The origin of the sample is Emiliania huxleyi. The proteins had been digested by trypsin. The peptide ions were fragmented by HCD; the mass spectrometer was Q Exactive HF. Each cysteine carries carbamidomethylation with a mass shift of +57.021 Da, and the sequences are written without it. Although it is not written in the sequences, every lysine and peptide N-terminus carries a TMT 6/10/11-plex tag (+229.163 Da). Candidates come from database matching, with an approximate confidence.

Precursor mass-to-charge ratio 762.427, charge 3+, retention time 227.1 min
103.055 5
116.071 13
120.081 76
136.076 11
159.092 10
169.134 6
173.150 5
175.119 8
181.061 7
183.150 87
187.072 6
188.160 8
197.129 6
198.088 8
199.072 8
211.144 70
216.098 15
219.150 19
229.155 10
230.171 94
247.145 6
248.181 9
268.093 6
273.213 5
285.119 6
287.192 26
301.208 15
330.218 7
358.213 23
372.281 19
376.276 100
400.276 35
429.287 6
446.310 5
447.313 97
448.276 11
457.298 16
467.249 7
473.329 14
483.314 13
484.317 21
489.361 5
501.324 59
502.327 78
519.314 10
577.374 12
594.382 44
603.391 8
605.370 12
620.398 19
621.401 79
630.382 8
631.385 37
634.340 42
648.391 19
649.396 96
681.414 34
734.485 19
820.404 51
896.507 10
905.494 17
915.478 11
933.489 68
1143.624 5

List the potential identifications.
AFADEGLPLFVSQSFAK
Match confidence: very strong
Also possible: nothing close

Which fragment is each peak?
376.276 y1+, 447.313 y2+, 594.382 y3+, 681.414 y4+, 896.507 y6+, 301.208 b1+, 448.276 b2+, 519.314 b3+, 634.340 b4+, 820.404 b6+, 933.489 b7+, 1143.624 b9+, 915.478 b7-H2O+, 273.213 a1+, 905.494 a7+, 358.213 int(PLF), 120.081 imm(F), 230.171 tag ion

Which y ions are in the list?
y1, y2, y3, y4 and y6.

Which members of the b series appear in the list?
b1, b2, b3, b4, b6, b7 and b9.